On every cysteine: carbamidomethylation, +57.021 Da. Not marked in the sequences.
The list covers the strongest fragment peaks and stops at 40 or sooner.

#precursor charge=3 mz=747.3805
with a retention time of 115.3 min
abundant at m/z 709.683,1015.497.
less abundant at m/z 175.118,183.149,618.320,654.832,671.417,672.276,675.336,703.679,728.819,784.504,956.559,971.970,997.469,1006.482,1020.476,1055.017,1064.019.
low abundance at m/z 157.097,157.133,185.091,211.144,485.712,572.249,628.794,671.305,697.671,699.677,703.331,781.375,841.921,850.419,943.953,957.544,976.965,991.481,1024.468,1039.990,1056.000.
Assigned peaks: 175.118: y1 +R | 671.417: y6 | 784.504: y7 +I | 956.559: y9 +GD | 850.419: y16 2+ | 971.970: y19 2+ +GSV | 1015.497: y20 2+ +S | 1064.019: y21 2+ +P | 709.683: y21 3+ | 211.144: b2 +IP | 703.331: y14-H2O 2+ | 1006.482: y20-H2O 2+ | 1055.017: y21-H2O 2+ | 183.149: a2 | 157.097: internal-PS-CO | 185.091: internal-PS
Proposed sequence: IPSGSVYIDGSGIGDIGNIVLR plus a calcium ion in place of two protons (+37.947 Da), site not determined
Posterior probability: 0.40
Not ruled out: something unlisted (0.60)

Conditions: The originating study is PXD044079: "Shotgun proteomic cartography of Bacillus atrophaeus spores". Species of origin: Bacillus atrophaeus ATCC 9372. Experimental condition: strain: ATCC 9372; material: spores; extract: SDS-PAGE single band, trypsin digest. The proteins underwent trypsin digestion. Instrument = Q Exactive HF.